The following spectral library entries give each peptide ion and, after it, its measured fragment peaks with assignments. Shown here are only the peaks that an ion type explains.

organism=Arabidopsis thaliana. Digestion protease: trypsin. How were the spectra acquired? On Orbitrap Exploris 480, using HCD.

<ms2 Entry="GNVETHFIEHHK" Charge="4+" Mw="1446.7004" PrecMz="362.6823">
<mz>120.081 129.103 130.087 147.113 155.046 172.072 211.120 266.163 284.173 316.501 350.146 350.183 368.158 386.184 396.713 403.221 405.717 421.232 465.240 474.247 499.267 515.767 524.769 527.262 532.265 550.273 580.288 589.293 663.358 810.429</mz>
<height>100 65 59 64 69 71 25 49 67 18 46 32 21 27 18 18 29 46 25 45 17 22 46 26 20 35 61 32 45 74</height>
<ion>"imm(F)" "y1-18" "y1-17" "y1" "b2-17" "b2" "y3(2+)" "y2-18" "y2" "y7(3+)" "internal ETH-18" "y8(3+)" "internal ETH" "internal THF" "y6-18(2+)" "y3-18" "y6(2+)" "y3" "y7-18(2+)" "y7(2+)" "internal THFI" "y8-18(2+)" "y8(2+)" "internal HFIE" "y4-18" "y4" "y9-18(2+)" "y9(2+)" "y5" "y6"</ion>
</ms2>
Conf.: 99%

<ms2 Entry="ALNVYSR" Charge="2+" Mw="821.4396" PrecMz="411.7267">
<mz>136.076 157.134 158.093 175.119 185.129 186.124 214.119 228.135 245.125 251.104 262.152 299.172 377.182 407.205 408.188 425.215 524.284 620.317 621.300 638.327 734.385 751.411</mz>
<height>4 80 2 11 20 11 7 5 4 2 10 9 2 1 7 34 23 2 19 100 3 3</height>
<ion>"imm(Y)" "a2" "y1-17" "y1" "b2" "internal NV-28" "internal NV" "internal LN" "y2-17" "internal YS" "y2" "b3" "internal NVY" "y3-18" "y3-17" "y3" "y4" "y5-18" "y5-17" "y5" "y6-17" "y6"</ion>
</ms2>
Conf.: 99%